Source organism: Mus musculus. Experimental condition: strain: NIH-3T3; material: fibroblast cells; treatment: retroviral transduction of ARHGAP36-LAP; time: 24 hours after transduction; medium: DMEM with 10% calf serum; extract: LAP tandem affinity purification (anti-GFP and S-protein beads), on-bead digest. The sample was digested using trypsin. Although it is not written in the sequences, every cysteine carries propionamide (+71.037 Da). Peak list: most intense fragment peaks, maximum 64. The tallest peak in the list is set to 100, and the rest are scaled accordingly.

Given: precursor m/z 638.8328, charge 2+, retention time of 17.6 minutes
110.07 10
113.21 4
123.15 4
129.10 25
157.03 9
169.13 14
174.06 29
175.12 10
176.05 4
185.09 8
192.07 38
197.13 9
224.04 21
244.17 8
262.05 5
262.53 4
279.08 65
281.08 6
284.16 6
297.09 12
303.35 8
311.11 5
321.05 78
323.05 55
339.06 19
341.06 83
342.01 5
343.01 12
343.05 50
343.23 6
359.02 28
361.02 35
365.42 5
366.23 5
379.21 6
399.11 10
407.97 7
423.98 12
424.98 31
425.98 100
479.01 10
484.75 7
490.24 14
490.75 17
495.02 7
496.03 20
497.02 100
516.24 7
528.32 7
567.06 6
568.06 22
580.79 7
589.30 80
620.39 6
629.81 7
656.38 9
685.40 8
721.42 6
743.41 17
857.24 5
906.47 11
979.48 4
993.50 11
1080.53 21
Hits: {"VPSSYSQGARPK": "near certain, 99%"}
Mods: none; Monoisotopic mass: 1275.6571 Da; Error: -4.8 ppm; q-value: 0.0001; Source protein: E3 ubiquitin-protein ligase MARCHF7 (Marchf7, Q9WV66); Protein positions: 178-189; Protein's organism: Mus musculus; Observed mass: 1275.651 Da; Order not fixed by the main ion series: G8-R10, P11-K12
Explained peaks:
m/z 129.10: y1-H2O
m/z 169.13: a2
m/z 197.13: b2
m/z 244.17: y2
m/z 284.16: b3
m/z 516.24: b5-H2O
m/z 528.32: y5
m/z 580.79: y11-NH3++
m/z 589.30: y11++
m/z 656.38: y6
m/z 743.41: y7
m/z 906.47: y8
m/z 993.50: y9
m/z 1080.53: y10